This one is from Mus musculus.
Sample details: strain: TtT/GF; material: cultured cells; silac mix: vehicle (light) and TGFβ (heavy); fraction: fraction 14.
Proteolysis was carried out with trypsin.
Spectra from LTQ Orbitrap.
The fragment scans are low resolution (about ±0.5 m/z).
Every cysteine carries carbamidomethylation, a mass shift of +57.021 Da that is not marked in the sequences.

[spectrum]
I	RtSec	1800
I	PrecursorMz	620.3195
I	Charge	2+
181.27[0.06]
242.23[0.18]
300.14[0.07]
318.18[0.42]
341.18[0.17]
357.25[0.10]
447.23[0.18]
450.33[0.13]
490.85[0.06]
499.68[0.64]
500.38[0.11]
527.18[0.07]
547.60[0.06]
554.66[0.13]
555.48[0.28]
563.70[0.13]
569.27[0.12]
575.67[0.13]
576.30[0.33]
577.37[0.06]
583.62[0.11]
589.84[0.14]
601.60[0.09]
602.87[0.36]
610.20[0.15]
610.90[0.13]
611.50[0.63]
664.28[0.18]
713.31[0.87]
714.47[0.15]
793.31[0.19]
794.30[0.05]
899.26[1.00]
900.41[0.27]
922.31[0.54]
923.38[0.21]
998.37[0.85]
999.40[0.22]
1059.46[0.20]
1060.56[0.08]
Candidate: IQVWHEEHR(+6)
Match probability: 99%
Not ruled out: none
Modified residues: a heavy SILAC label on R9 | Matched intensity: 82% | Bond coverage: 8 of 8 | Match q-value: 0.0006 | From protein: Moesin (Msn, P26041) | Taxon: Mus musculus | Observed mass: 1238.624 Da | Residues the ladder does not order: none
Marked peaks:
- y6+, 899.26
- y5+, 713.31
- y7+, 998.37
- y7++, 499.68
- parent-H2O++, 611.50
- b7+, 922.31
- y2+, 318.18
- y4+, 576.30
- y6+ M+1, 900.41
- y7+ M+1, 999.40
- b7+ M+1, 923.38
- b8+, 1059.46
- b6+, 793.31
- y3+, 447.23
- b2+, 242.23
- b5+, 664.28
- b3+, 341.18
- y5+ M+1, 714.47
- y8++, 563.70
- y6++, 450.33
- y5++, 357.25
- b8+ M+1, 1060.56
- b4+, 527.18
- y2-H2O+, 300.14
- y1+, 181.27
- y4+ M+1, 577.37
- y7-H2O++, 490.85
- b6+ M+1, 794.30